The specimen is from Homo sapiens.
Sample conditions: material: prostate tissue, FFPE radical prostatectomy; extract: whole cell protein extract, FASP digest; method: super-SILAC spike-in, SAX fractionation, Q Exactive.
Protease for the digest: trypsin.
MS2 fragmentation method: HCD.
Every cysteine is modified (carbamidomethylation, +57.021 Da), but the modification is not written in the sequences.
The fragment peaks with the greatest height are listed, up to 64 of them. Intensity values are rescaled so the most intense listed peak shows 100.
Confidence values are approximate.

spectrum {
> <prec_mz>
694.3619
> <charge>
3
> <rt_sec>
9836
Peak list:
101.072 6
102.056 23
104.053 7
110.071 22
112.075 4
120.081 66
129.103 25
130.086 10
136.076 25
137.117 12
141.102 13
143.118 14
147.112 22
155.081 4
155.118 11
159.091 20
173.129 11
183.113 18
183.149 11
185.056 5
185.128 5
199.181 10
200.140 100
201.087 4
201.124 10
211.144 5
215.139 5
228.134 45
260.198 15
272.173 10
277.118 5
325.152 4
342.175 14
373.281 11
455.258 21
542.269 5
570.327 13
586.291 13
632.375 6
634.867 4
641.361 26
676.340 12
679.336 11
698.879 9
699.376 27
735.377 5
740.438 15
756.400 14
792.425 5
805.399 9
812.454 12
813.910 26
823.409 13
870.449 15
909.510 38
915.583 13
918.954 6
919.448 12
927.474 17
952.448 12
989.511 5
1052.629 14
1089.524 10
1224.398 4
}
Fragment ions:
| m/z | ion |
|---|---|
| 101.072 | Imm-Q |
| 102.056 | Imm-E |
| 104.053 | Imm-M |
| 110.071 | Imm-H |
| 129.103 | y_1-H2O |
| 130.086 | y_1-NH3 |
| 147.112 | y_1 |
| 200.140 | a_2 |
| 228.134 | b_2 |
| 260.198 | y_2 |
| 325.152 | b_3-NH3 |
| 342.175 | b_3 |
| 373.281 | y_3 |
| 455.258 | b_4 |
| 632.375 | y_5 |
| 698.879 | y_12²⁺ |
| 756.400 | y_13²⁺ |
| 805.399 | y_14-NH3²⁺ |
| 813.910 | y_14²⁺ |
| 870.449 | y_15²⁺ |
| 915.583 | y_8 |
| 918.954 | y_16-NH3²⁺ |
| 919.448 | y_16-NH3²⁺ M+1 |
| 927.474 | y_16²⁺ |
| 1052.629 | y_9 |
ID: NLNLN[Deamidated]DESQHGLLMQLLK
Match probability: 85%
Runners-up: NLNLNDESQ[Deamidated]HGLLMQLLK (10%)
PTMs: deamidation on N5
Calculated mass: 2080.0623 Da
Matched intensity: 48%
Organism: Homo sapiens
Precursor neutral mass: 2080.064 Da